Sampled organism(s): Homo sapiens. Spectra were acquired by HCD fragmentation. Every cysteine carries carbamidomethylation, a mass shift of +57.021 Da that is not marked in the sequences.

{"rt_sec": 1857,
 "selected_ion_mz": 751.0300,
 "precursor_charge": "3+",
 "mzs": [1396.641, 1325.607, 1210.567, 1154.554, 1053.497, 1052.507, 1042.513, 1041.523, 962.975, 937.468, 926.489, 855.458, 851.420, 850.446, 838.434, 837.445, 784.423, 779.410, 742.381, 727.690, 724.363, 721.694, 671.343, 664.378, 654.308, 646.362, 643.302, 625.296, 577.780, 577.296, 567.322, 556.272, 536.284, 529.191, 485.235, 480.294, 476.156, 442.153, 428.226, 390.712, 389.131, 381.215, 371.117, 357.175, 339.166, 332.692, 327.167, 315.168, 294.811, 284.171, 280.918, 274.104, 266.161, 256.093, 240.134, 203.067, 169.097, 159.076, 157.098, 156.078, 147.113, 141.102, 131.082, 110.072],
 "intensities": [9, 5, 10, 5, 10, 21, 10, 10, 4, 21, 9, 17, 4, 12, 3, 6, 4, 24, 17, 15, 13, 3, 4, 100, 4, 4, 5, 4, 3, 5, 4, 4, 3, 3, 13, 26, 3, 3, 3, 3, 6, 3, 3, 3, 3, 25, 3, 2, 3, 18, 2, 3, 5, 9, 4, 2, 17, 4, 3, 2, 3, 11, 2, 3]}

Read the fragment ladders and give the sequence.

The precursor at m/z 751.0300 with charge 3+ has a neutral mass of 2250.068 Da.

y ions read from the C-terminal end; the starting point is water plus a proton (19.018):
y1 147.113: +128.095 = K
y2 284.171: +137.058 = H
y4 480.294: +196.123 = a gap (could be P + V, in either order)
y5 567.322: +87.028 = S
y6 664.378: +97.056 = P
y7 779.410: +115.032 = D
y8 850.446: +71.036 = A
y9 937.468: +87.022 = S
y10 1052.507: +115.039 = D
y12 1210.567: +158.060 = a gap (could be A + S, or G + T, in either order)
y13 1325.607: +115.040 = D
y14 1396.641: +71.034 = A
End of the y ladder to MH+: 854.43 = an unassigned stretch

In the b series, reading runs from the N-terminus and begins at a proton (1.007):
b2 169.097: +168.090 = a gap (could be A + P, in either order)
b3 240.134: +71.037 = A
b4 327.167: +87.033 = S
b6 556.272: +229.105 = a gap (could be Q + T, in either order)
b7 643.302: +87.030 = S
b8 742.381: +99.079 = V
b9 855.458: +113.077 = L/I
b10 926.489: +71.031 = A
b11 1041.523: +115.034 = D

Putting the steps together: [168.090]AS[229.105]SVLAD[158.060]DSADPS[196.123]HK. This is not a full sequence. L stands for leucine or isoleucine, which have the same mass.

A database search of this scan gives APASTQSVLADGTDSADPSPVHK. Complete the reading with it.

AP accounts for the 168.090 gap (calc. 168.090).
TQ accounts for the 229.105 gap (calc. 229.106).
GT accounts for the 158.060 gap (calc. 158.069).
PV accounts for the 196.123 gap (calc. 196.121).
Its calculated mass is 2250.076 Da, and the precursor gives 2250.068.

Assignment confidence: 0.98
Annotated peaks: y1 147.113; y2 284.171; y4 480.294; y5 567.322; y6 664.378; y6(2+) 332.692; y7 779.410; y8 850.446; y9 937.468; y10 1052.507; y12 1210.567; y13 1325.607; y14 1396.641; y19(2+) 962.975; b2 169.097; b3 240.134; b4 327.167; b6 556.272; b7 643.302; b8 742.381; b9 855.458; b10 926.489; b11 1041.523; y2-H2O 266.161; y6-H2O 646.362; y13-H2O(2+) 654.308; b7-H2O 625.296; b8-H2O 724.363; b9-H2O 837.445; b9-NH3 838.434; a2 141.102; internal-AS-CO 131.082; internal-AS 159.076; internal-DS 203.067; internal-DGT-H2O 256.093; internal-DGT 274.104; internal-QSV 315.168; internal-PAST 357.175; internal-PSPV 381.215; internal-DGTD 389.131; internal-PASTQ 485.235; imm H 110.072